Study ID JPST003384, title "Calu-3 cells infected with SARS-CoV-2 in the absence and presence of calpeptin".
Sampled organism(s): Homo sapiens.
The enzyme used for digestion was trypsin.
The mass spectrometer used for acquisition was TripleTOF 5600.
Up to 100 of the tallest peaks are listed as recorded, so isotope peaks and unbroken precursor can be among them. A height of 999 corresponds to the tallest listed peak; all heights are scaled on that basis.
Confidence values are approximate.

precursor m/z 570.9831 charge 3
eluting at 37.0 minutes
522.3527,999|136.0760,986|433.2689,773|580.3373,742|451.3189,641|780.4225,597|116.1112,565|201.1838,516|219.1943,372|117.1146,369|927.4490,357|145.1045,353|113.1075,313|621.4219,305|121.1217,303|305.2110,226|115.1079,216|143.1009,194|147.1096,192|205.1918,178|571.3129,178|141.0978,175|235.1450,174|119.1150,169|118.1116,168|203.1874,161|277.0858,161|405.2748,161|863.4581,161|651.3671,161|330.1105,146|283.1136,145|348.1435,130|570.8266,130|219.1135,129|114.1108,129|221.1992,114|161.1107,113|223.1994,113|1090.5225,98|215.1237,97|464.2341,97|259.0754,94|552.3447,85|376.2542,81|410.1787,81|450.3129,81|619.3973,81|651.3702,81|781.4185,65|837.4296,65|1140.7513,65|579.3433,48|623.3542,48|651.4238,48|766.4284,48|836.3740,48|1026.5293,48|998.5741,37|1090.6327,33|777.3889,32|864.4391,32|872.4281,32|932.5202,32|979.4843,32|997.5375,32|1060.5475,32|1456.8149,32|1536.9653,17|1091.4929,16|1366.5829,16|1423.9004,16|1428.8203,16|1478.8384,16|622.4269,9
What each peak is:
y1	451.32
y2	522.35
y3	621.42
y6	1060.55
b1	433.27
b2	580.34
b3	651.37
b4	780.42
b5	927.45
b6	1090.52
b5-CH4SO	863.46
a1	405.27
a2	552.34
int. FA	219.11
int. EM[+15.9949]-H2O	259.08
int. EM[+15.9949]	277.09
immonium Y	136.08
whole tag	305.21
reporter ion	113.11
reporter ion	114.11
reporter ion	115.11
reporter ion	116.11
reporter ion	117.11
reporter ion	118.11
reporter ion	119.12
reporter ion	121.12
y3 isotope	622.43
What it could be:
  [+304.2054]-QFAEM[+15.9949]YVAK[+304.2054] (99%)
Theoretical neutral mass: 1709.9272 Da
Precursor mass error: +0.2 ppm
Protein match: Elongation factor 2 (EEF2, P13639)
Taxon: Homo sapiens